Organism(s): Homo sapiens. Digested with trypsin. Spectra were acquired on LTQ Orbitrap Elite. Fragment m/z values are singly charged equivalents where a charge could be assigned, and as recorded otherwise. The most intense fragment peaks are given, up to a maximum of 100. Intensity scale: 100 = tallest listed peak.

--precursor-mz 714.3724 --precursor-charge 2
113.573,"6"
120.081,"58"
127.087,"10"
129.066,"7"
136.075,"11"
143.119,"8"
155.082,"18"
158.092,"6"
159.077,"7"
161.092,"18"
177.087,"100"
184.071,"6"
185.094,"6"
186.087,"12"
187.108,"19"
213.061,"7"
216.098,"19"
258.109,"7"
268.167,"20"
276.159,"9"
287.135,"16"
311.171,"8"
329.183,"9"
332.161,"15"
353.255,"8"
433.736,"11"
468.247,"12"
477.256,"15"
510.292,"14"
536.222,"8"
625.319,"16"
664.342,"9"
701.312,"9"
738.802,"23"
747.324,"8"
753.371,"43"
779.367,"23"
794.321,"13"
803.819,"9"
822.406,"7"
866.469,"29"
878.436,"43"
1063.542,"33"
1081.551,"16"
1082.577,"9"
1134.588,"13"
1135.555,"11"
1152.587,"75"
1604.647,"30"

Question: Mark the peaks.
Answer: y2 177.087 | y3 276.159 | b2 155.082 | b3 268.167 | b5 510.292 | b6 625.319 | b8 753.371 | b9 866.469 | b11 1081.551 | b12 1152.587 | y2-H2O 159.077 | y4-H2O 329.183 | b11-H2O 1063.542 | b12-H2O 1134.588 | b12-NH3 1135.555 | a2 127.087 | int. GA 129.066 | int. VS 187.108 | int. SQ 216.098 | int. SQA 287.135

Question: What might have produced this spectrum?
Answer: GPLLEDGALSQAVSA - 99%

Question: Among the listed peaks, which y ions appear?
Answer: y2 and y3.